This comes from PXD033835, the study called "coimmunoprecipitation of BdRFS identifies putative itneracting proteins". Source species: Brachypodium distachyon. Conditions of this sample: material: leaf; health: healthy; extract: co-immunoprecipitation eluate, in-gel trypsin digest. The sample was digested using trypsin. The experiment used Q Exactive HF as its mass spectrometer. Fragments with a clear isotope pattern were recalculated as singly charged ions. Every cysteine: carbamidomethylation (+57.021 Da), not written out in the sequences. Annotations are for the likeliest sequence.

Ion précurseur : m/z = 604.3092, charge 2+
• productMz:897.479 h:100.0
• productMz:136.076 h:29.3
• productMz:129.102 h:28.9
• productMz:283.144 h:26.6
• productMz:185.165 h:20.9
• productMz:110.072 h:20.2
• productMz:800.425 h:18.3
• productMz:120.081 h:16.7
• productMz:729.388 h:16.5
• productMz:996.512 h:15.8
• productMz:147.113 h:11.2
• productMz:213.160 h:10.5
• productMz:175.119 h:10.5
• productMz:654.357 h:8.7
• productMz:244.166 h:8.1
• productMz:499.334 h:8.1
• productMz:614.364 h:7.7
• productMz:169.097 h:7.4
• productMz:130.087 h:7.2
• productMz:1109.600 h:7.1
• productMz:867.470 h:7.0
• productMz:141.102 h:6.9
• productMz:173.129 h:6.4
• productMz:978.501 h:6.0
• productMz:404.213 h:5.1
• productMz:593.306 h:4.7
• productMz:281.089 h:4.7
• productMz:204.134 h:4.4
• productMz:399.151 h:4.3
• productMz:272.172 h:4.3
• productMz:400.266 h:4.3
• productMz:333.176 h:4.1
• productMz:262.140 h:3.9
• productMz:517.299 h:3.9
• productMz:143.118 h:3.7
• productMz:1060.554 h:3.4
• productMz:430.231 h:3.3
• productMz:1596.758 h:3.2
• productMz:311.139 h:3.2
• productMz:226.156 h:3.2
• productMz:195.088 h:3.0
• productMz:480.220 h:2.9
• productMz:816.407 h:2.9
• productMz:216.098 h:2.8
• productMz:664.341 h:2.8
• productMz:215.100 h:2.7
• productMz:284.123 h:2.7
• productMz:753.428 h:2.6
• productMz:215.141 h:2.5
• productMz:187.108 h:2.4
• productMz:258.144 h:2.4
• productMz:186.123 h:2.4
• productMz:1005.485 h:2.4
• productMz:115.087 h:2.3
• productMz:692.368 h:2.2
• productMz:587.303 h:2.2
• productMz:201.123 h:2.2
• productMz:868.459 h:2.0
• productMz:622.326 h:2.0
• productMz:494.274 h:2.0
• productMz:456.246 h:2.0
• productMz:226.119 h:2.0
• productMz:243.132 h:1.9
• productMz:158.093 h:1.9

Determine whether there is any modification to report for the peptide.
None to report.

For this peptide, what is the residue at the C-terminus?
Arginine (R)

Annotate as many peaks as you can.
175.119 y1 +R, 272.172 y2 +P, 400.266 y3 +K, 499.334 y4 +V, 614.364 y5 +D, 729.388 y6 +D, 800.425 y7 +A, 897.479 y8 +P, 311.139 b2 +FY, 158.093 y1-NH3, 283.144 a2, 141.102 int(PA-CO), 169.097 int(PA), 187.108 int(DV-CO), 215.100 int(DV), 226.156 int(KP), 284.123 int(PAD), 399.151 int(PADD), 120.081 immonium F, 136.076 immonium Y

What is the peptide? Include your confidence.
FYPADDVKPR
Probability correct: 0.99

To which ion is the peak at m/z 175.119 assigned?
Peak m/z 175.119 -> y1: the last residue (R), charge 1+.

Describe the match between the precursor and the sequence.
Calculated m/z 604.3089 implies an error of +0.4 ppm.

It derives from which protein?
60S ribosomal protein L6 (LOC100836469, I1HZ20), residues 50 to 59 (other genes whose proteins hold it: 1).